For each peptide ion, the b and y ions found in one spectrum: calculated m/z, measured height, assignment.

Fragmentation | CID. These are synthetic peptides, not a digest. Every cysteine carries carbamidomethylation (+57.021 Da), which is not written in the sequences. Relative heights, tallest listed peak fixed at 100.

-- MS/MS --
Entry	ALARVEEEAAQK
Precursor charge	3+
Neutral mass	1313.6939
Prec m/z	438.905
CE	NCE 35
|mass/charge|abundance|assignment|
|---:|---:|---:|
|138.0893|1|y2^2|
|147.1128|1|y1|
|185.1284|7|b2|
|206.6370|1|b4^2|
|209.1264|1|y4^2|
|256.1656|1|b3|
|256.1712|1|b5^2|
|273.6477|1|y5^2|
|275.1714|1|y2|
|320.6925|2|b6^2|
|338.1690|1|y6^2|
|346.2085|2|y3|
|385.2138|2|b7^2|
|402.6903|1|y7^2|
|412.2667|1|b4|
|417.2456|3|y4|
|449.7351|1|b8^2|
|452.2245|1|y8^2|
|485.2536|2|b9^2|
|511.3351|1|b5|
|530.2751|2|y9^2|
|546.2882|2|y5|
|565.7936|100|y10^2|
|622.3357|5|y11^2|
|640.3777|1|b6|
|675.3308|2|y6|
|769.4203|1|b7|
|804.3734|1|y7|
|898.4629|1|b8|
|903.4418|1|y8|
|1040.5371|1|b10|

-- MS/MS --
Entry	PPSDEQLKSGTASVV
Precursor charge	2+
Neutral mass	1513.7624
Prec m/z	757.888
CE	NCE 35
|mass/charge|abundance|assignment|
|---:|---:|---:|
|217.1547|1|y2|
|282.1448|6|b3|
|304.1867|1|y3|
|375.2238|2|y4|
|397.1718|46|b4|
|431.2556|7|y9^2|
|448.2296|1|b8^2|
|476.2715|2|y5|
|491.7456|4|b9^2|
|495.2849|3|y10^2|
|520.2563|1|b10^2|
|526.2144|29|b5|
|533.2930|5|y6|
|570.7802|9|b11^2|
|606.2988|13|b12^2|
|617.3197|3|y12^2|
|620.3250|10|y7|
|649.8148|17|b13^2|
|654.2729|37|b6|
|699.3490|70|b14^2|
|709.3621|40|y14^2|
|748.4199|23|y8|
|767.3570|100|b7|
|861.5040|13|y9|
|895.4520|82|b8|
|982.4840|14|b9|
|989.5626|9|y10|
|1039.5055|8|b10|
|1118.6052|22|y11|
|1140.5531|11|b11|
|1211.5902|10|b12|
|1233.6321|3|y12|
|1298.6223|3|b13|
|1320.6642|5|y13|
|1397.6907|1|b14|
|1417.7169|4|y14|

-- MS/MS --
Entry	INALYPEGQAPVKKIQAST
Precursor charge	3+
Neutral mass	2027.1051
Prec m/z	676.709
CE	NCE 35
|mass/charge|abundance|assignment|
|---:|---:|---:|
|207.0975|1|y2|
|228.1343|6|b2|
|278.1347|1|y3|
|299.1714|14|b3|
|324.1898|1|y6^2|
|388.2372|1|y7^2|
|406.1932|1|y4|
|412.2554|6|b4|
|486.2979|1|y9^2|
|519.2773|1|y5|
|521.8164|1|y10^2|
|575.3188|16|b5|
|614.3564|2|y12^2|
|647.3723|1|y6|
|678.8777|1|y13^2|
|691.3774|1|b13^2|
|727.4041|100|y14^2|
|755.4248|1|b14^2|
|775.4672|1|y7|
|801.4141|1|b7|
|808.9358|63|y15^2|
|811.9669|1|b15^2|
|858.4356|1|b8|
|865.4778|25|y16^2|
|874.5356|1|y8|
|875.9962|1|b16^2|
|900.9963|70|y17^2|
|911.5147|1|b17^2|
|955.0307|1|b18^2|
|958.0178|11|y18^2|
|971.5884|1|y9|
|986.4942|1|b9|
|1042.6255|1|y10|
|1057.5312|1|b10|
|1154.5841|1|b11|
|1170.6841|1|y11|
|1227.7056|1|y12|
|1253.6525|1|b12|
|1356.7482|1|y13|
|1453.8009|1|y14|
|1509.8424|1|b14|

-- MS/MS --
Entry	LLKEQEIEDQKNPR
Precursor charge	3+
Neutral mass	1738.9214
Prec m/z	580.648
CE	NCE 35
|mass/charge|abundance|assignment|
|---:|---:|---:|
|175.1190|1|y1|
|193.6110|1|y3^2|
|227.1754|3|b2|
|257.6584|1|y4^2|
|272.1717|7|y2|
|321.6877|11|y5^2|
|355.2704|2|b3|
|371.2107|1|b6^2|
|379.2012|6|y6^2|
|386.2146|12|y3|
|443.7225|3|y7^2|
|484.3130|5|b4|
|492.2740|1|b8^2|
|500.2645|17|y8^2|
|514.3096|6|y4|
|549.7875|1|b9^2|
|564.7858|5|y9^2|
|612.3715|2|b5|
|613.8168|1|b10^2|
|628.8151|13|y10^2|
|642.3682|5|y5|
|677.8643|3|b11^2|
|693.3364|45|y11^2|
|734.8857|3|b12^2|
|741.4141|8|b6|
|757.3839|100|y12^2|
|757.3951|100|y6|
|783.4121|1|b13^2|
|813.9259|4|y13^2|
|854.4982|3|b7|
|886.4377|4|y7|
|983.5408|2|b8|
|999.5218|1|y8|
|1098.5677|8|b9|
|1128.5643|1|y9|
|1226.6263|1|b10|
|1256.6229|1|y10|

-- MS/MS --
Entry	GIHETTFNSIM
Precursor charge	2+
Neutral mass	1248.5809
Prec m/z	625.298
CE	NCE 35
|mass/charge|abundance|assignment|
|---:|---:|---:|
|263.1424|6|y2|
|308.1717|2|b3|
|320.1585|1|b6^2|
|350.1744|2|y3|
|437.2143|1|b4|
|450.7141|2|b8^2|
|464.2173|3|y4|
|494.2302|19|b9^2|
|538.2620|4|b5|
|540.2449|1|y9^2|
|550.7722|100|b10^2|
|596.7870|12|y10^2|
|611.2858|3|y5|
|639.3097|2|b6|
|712.3334|2|y6|
|786.3781|7|b7|
|813.3811|1|y7|
|900.4210|9|b8|
|942.4237|1|y8|
|987.4531|26|b9|
|1079.4827|1|y9|
|1100.5371|18|b10|

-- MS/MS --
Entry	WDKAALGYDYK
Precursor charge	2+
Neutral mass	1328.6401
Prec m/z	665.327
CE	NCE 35
|mass/charge|abundance|assignment|
|---:|---:|---:|
|302.1135|5|b2|
|310.1761|68|y2|
|323.1476|1|y5^2|
|343.1870|1|b6^2|
|379.6896|1|y6^2|
|415.2082|1|y7^2|
|425.2031|8|y3|
|430.2085|7|b3|
|450.7267|1|y8^2|
|453.2294|1|b8^2|
|501.2456|21|b4|
|510.7429|1|b9^2|
|514.7742|51|y9^2|
|572.2827|22|b5|
|572.2877|22|y10^2|
|588.2664|7|y4|
|592.2745|1|b10^2|
|645.2878|49|y5|
|685.3668|19|b6|
|742.3882|4|b7|
|758.3719|36|y6|
|829.4091|59|y7|
|900.4462|79|y8|
|905.4516|8|b8|
|1020.4785|100|b9|
|1028.5411|20|y9|
|1143.5681|8|y10|
|1183.5419|10|b10|

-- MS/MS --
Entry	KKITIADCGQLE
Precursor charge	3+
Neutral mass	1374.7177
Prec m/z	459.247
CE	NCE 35
|mass/charge|abundance|assignment|
|---:|---:|---:|
|129.1022|1|b2^2|
|148.0604|11|y1|
|236.1681|1|b4^2|
|257.1972|1|b2|
|261.1445|7|y2|
|292.7101|1|b5^2|
|328.2287|1|b6^2|
|370.2813|1|b3|
|385.7422|1|b7^2|
|389.2031|1|y3|
|446.2245|1|y4|
|465.7575|1|b8^2|
|471.3289|1|b4|
|494.2682|1|b9^2|
|558.2975|27|b10^2|
|584.4130|1|b5|
|606.2552|7|y5|
|614.8395|100|b11^2|
|655.4501|1|b6|
|721.2821|1|y6|
|770.4771|1|b7|
|792.3193|1|y7|
|905.4033|1|y8|
|987.5292|1|b9|
|1115.5878|1|b10|

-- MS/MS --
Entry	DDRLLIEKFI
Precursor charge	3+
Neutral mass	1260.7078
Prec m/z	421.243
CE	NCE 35
|mass/charge|abundance|assignment|
|---:|---:|---:|
|132.1019|1|y1|
|194.0848|1|b3^2|
|204.1363|1|y3^2|
|231.0612|2|b2|
|250.6268|2|b4^2|
|268.6576|3|y4^2|
|279.1703|2|y2|
|307.1689|44|b5^2|
|325.1996|82|y5^2|
|363.7109|33|b6^2|
|381.7416|7|y6^2|
|387.1623|3|b3|
|407.2653|11|y3|
|428.2322|2|b7^2|
|438.2837|1|y7^2|
|492.2797|1|b8^2|
|500.2463|30|b4|
|516.3342|5|y8^2|
|536.3079|100|y4|
|565.8138|17|b9^2|
|573.8477|1|y9^2|
|613.3304|97|b5|
|649.3920|84|y5|
|726.4145|5|b6|
|762.4760|1|y6|
|855.4570|1|b7|
|875.5601|1|y7|
|983.5520|1|b8|

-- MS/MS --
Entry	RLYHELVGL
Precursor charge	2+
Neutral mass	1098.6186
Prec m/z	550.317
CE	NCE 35
|mass/charge|abundance|assignment|
|---:|---:|---:|
|189.1234|2|y2|
|270.1924|1|b2|
|285.6610|1|b4^2|
|288.1918|6|y3|
|334.1923|1|y6^2|
|350.1823|25|b5^2|
|401.2758|2|y4|
|406.7243|98|b6^2|
|433.2558|4|b3|
|456.2585|100|b7^2|
|472.2660|1|y8^2|
|484.7693|53|b8^2|
|530.3184|2|y5|
|570.3147|9|b4|
|667.3774|2|y6|
|699.3573|10|b5|
|812.4413|22|b6|
|830.4407|1|y7|
|911.5098|5|b7|
|943.5247|1|y8|
|968.5312|1|b8|

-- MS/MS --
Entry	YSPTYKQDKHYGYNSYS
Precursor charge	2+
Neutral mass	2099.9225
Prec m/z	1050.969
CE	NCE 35
|mass/charge|abundance|assignment|
|---:|---:|---:|
|348.1554|1|b3|
|449.2031|1|b4|
|470.1881|1|y4|
|492.2271|1|b8^2|
|556.2745|1|b9^2|
|612.2664|3|b5|
|617.2622|1|y10^2|
|624.8040|1|b10^2|
|633.2515|1|y5|
|690.2729|3|y6|
|706.3357|3|b11^2|
|740.3614|6|b6|
|745.3389|4|y12^2|
|816.3781|10|b13^2|
|826.8706|8|y13^2|
|853.3363|15|y7|
|868.4199|11|b7|
|873.3995|53|b14^2|
|877.3945|3|y14^2|
|916.9156|53|b15^2|
|925.9208|100|y15^2|
|969.4368|7|y16^2|
|983.4469|34|b8|
|990.3952|47|y8|
|998.4472|67|b16^2|
|1111.5419|15|b9|
|1118.4901|34|y9|
|1233.5171|10|y10|
|1248.6007|5|b10|
|1361.5757|9|y11|
|1411.6641|21|b11|
|1468.6855|4|b12|
|1489.6707|10|y12|
|1631.7489|4|b13|
|1652.7340|3|y13|
|1745.7919|1|b14|
|1753.7816|1|y14|

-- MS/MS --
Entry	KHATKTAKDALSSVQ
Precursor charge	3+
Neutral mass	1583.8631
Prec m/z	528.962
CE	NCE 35
|mass/charge|abundance|assignment|
|---:|---:|---:|
|169.1028|1|b3^2|
|246.1448|1|y2|
|266.1612|1|b2|
|283.6741|1|b5^2|
|333.1768|1|y3|
|334.1979|1|b6^2|
|337.1983|1|b3|
|369.7165|1|b7^2|
|420.2089|1|y4|
|424.2296|1|y8^2|
|459.7482|1|y9^2|
|491.2774|1|b9^2|
|510.2720|1|y10^2|
|533.2930|1|y5|
|566.3409|1|b5|
|574.3195|1|y11^2|
|583.3380|3|b11^2|
|604.3301|1|y6|
|624.8433|1|y12^2|
|626.8541|3|b12^2|
|660.3619|2|y13^2|
|667.3886|1|b6|
|670.3701|9|b13^2|
|719.9042|100|b14^2|
|728.8914|45|y14^2|
|738.4257|1|b7|
|847.4520|1|y8|
|866.5207|1|b8|
|918.4891|1|y9|
|981.5476|1|b9|
|1019.5367|1|y10|
|1052.5847|1|b10|
|1165.6688|1|b11|
|1248.6794|1|y12|
|1252.7008|1|b12|

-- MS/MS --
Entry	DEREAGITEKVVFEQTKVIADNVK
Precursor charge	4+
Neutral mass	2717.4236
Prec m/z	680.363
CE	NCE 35
|mass/charge|abundance|assignment|
|---:|---:|---:|
|201.0926|1|b3^2|
|245.0768|2|b2|
|246.1812|2|y2|
|265.6139|1|b4^2|
|296.1834|2|y8^3|
|301.1324|2|b5^2|
|329.8660|1|y9^3|
|330.1898|1|y6^2|
|360.2242|17|y3|
|372.5522|4|y10^3|
|377.1877|1|b10^3|
|386.1852|1|b7^2|
|401.1779|4|b3|
|410.2104|1|b11^3|
|415.5663|1|y11^3|
|443.2332|6|b12^3|
|443.7715|6|y8^2|
|475.2511|7|y4|
|492.2561|4|b13^3|
|494.2953|4|y9^2|
|501.2303|2|b9^2|
|530.2205|6|b4|
|530.6348|6|y14^3|
|535.2703|2|b14^3|
|546.2882|25|y5|
|558.3246|11|y10^2|
|565.2778|6|b10^2|
|573.3331|18|y15^3|
|601.2576|10|b5|
|611.6390|4|b16^3|
|614.8120|31|b11^2|
|616.3473|7|y16^3|
|622.8459|20|y11^2|
|650.0298|25|y17^3|
|654.3373|4|b17^3|
|658.2791|15|b6|
|659.3723|79|y6|
|664.3463|27|b12^2|
|687.3601|8|b18^3|
|687.7245|8|y18^3|
|696.3801|31|y12^2|
|706.7317|4|y19^3|
|730.4107|10|y20^3|
|737.8804|7|b13^2|
|745.9143|79|y13^2|
|748.7339|9|b20^3|
|758.4407|65|y7|
|771.3632|48|b7|
|773.4249|11|y21^3|
|787.0762|32|b21^3|
|795.4485|100|y14^2|
|802.4017|15|b14^2|
|825.4586|35|y22^3|
|859.4960|42|y15^2|
|866.4310|19|b15^2|
|868.4728|6|y23^3|
|872.4108|22|b8|
|886.5356|26|y8|
|916.9549|18|b16^2|
|924.0173|10|y16^2|
|974.5411|8|y17^2|
|981.0024|9|b17^2|
|987.5833|8|y9|
|1001.4534|37|b9|
|1030.5366|4|b18^2|
|1059.5939|2|y19^2|
|1095.1124|1|y20^2|
|1115.6418|3|y10|
|1122.5972|2|b20^2|
|1129.5483|9|b10|
|1159.6338|1|y21^2|
|1180.1106|2|b21^2|
|1228.6168|2|b11|
|1237.1321|2|b22^2|
|1244.6844|2|y11|
|1327.6852|1|b12|
|1391.7529|1|y12|
|1474.7537|1|b13|
|1490.8213|1|y13|
|1589.8898|1|y14|
|1603.7963|1|b14|
|1832.9025|1|b16|